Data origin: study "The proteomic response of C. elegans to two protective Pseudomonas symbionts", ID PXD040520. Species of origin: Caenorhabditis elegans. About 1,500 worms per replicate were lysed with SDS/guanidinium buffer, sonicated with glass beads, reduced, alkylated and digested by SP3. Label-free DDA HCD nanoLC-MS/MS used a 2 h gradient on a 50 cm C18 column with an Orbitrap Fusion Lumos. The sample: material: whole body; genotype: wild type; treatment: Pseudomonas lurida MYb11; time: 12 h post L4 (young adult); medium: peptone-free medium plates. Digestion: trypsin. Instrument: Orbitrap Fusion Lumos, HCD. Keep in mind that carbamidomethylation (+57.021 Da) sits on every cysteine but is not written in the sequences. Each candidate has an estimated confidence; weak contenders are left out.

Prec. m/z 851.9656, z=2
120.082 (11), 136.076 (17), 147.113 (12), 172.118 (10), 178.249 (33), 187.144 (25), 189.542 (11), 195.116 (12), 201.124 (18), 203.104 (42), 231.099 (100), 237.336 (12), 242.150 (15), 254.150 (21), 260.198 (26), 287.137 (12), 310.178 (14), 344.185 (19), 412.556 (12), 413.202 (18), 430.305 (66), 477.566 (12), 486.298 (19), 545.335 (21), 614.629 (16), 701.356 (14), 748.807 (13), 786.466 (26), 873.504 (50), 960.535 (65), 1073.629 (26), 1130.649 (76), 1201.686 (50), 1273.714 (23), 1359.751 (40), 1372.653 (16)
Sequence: TELSAAGLSSGAIDGILK
Confidence: 99%
Theoretical neutral mass: 1701.9149 Da; Mass error: +1.0 ppm; Share of listed intensity explained: 70%; Bond coverage: 12 of 17; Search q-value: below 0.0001; Source protein: 30S ribosomal protein S15 (CELE_M02H5.8, A0A0K3AVS5); Organism: Caenorhabditis elegans; Precursor neutral mass: 1701.917 Da; Residues whose order the peaks leave open: T1-E2, S4-A5, G11-I13, G15-I16
What each peak is: 231.10 [b2] | 1130.65 [y12] | 430.31 [y4] | 960.54 [y10] | 1201.69 [y13] | 873.50 [y9] | 203.10 [a2] | 1359.75 [y15] | 1073.63 [y11] | 786.47 [y8] | 260.20 [y2] | 545.34 [y5] | 344.19 [b3] | 413.20 [b4-H2O] | 201.12 [internal LS] | 242.15 [internal AGL] | 287.14 [internal SAAG] | 147.11 [y1]